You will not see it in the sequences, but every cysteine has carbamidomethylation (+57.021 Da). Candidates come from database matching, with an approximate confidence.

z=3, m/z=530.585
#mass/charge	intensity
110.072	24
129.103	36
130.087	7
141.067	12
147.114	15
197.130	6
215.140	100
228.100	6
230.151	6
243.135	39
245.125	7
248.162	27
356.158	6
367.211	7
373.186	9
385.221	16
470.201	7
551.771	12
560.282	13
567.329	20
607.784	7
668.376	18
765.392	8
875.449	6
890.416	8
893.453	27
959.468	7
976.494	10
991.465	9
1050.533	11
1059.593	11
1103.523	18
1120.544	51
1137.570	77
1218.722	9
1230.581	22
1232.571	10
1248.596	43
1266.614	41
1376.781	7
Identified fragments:
  560.282 y5
  959.468 y8
  1232.571 y10
  243.135 b2
  607.784 y10-18^2
  215.140 a2
Candidates, best first:
1. LEDLCNWVGQAER (90%)
Chemical formula: C67H104N20O23S | Matched intensity: 23% | From protein: Microtubule-actin cross-linking factor 1, isoforms 1/2/3/4 (Macf1, Q9QXZ0) | Order not fixed by the main ion series: L1-E2, L4-C5, N6-V8, G9-R13

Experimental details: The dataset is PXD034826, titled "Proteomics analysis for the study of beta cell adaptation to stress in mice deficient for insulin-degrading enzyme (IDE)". The biological source of the sample is Mus musculus. Sample conditions: strain: NOD; material: pancreatic islets. The peptides come from proteins digested with trypsin. The mass spectrometer was timsTOF. The software merged each recognised isotope cluster into one peak at charge 1.